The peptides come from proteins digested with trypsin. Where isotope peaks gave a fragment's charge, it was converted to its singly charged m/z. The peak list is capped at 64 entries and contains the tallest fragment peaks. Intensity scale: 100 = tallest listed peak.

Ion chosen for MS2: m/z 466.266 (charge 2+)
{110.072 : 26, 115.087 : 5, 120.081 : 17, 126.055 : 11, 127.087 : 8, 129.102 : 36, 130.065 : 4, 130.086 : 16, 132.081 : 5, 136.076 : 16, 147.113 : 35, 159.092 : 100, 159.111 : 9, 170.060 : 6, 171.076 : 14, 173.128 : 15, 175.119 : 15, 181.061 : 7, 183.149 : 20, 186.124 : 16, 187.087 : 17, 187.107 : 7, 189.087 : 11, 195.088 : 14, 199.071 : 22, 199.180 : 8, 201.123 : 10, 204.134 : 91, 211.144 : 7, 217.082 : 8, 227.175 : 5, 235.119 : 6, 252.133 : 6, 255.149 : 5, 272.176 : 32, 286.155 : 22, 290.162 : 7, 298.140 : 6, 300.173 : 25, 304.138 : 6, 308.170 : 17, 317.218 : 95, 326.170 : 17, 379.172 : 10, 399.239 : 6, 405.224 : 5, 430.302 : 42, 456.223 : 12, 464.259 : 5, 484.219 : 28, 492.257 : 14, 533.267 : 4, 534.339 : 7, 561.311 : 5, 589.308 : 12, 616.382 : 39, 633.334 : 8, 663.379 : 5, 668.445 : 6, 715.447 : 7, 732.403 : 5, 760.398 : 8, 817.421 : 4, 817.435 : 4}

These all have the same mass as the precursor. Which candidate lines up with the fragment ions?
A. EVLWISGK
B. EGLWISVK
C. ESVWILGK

C
In terms of matched b and y ions, the counts are 2 for A, 1 for B and 7 for C.

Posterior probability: 99%
Matched peaks:
129.102	y1-H2O
130.086	y1-NH3
147.113	y1
159.092	Imm-W
186.124	y2-H2O
187.107	y2-NH3
189.087	a2
199.071	b2-H2O
199.180	int IL-CO
204.134	y2
217.082	b2
227.175	int IL
272.176	int WI-CO
286.155	int VW
298.140	b3-H2O
300.173	int WI
317.218	y3
399.239	int VWI
430.302	y4
484.219	b4-H2O
616.382	y5
715.447	y6